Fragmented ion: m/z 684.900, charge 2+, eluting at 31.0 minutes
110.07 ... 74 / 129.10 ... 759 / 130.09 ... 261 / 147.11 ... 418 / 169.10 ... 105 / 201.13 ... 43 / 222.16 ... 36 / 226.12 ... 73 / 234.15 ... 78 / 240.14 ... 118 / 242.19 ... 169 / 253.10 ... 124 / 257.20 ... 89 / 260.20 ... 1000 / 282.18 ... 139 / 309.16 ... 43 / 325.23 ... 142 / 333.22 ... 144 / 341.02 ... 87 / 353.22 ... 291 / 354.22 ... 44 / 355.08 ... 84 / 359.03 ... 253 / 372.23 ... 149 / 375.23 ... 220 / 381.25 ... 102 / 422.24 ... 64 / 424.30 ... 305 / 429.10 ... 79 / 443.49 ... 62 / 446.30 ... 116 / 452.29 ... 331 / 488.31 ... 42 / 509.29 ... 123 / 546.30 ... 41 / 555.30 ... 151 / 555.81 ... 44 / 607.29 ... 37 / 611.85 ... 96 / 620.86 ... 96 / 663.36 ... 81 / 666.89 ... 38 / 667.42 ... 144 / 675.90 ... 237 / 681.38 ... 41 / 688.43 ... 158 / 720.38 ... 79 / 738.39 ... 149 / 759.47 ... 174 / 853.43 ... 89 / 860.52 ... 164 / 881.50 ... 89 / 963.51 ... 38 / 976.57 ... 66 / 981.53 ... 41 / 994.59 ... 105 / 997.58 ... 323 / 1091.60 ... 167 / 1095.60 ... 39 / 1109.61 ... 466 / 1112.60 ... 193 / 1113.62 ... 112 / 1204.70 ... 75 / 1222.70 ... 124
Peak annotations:
* 147.11 = y1
* 260.20 = y2
* 375.23 = y3
* 488.31 = y4
* 688.43 = y6
* 759.47 = y7
* 860.52 = y8
* 997.58 = y9
* 1112.60 = y10
* 620.86 = y11++
* 257.20 = b2
* 372.23 = b3
* 509.29 = b4
* 681.38 = b6
* 881.50 = b8
* 994.59 = b9
* 1109.61 = b10
* 555.30 = b10++
* 1222.70 = b11
* 611.85 = b11++
* 129.10 = y1-H2O
* 130.09 = y1-NH3
* 242.19 = y2-H2O
* 422.24 = y8-NH3++
* 1095.60 = y10-NH3
* 354.22 = b3-H2O
* 663.36 = b6-H2O
* 976.57 = b9-H2O
* 1091.60 = b10-H2O
* 546.30 = b10-H2O++
* 1204.70 = b11-H2O
* 675.90 = prec-H2O++
* 201.13 = internal SL
* 253.10 = internal DH
* 110.07 = imm H
Hits:
1) KKDHTASLLN(+0.98)LK (very strong)
Mods: deamidation on N10; Molecular formula: C60H105N17O19; Theoretical neutral mass: 1367.7773 Da; Source protein: T-box transcription factor TBX20 (TBX20, Q9UMR3); Location: 236-247; Taxon: Homo sapiens; Observed mass: 1367.785 Da; Residues whose order the peaks leave open: S7-L8

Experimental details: The sample under study is from Homo sapiens. Protease used: trypsin. Fragmentation | HCD.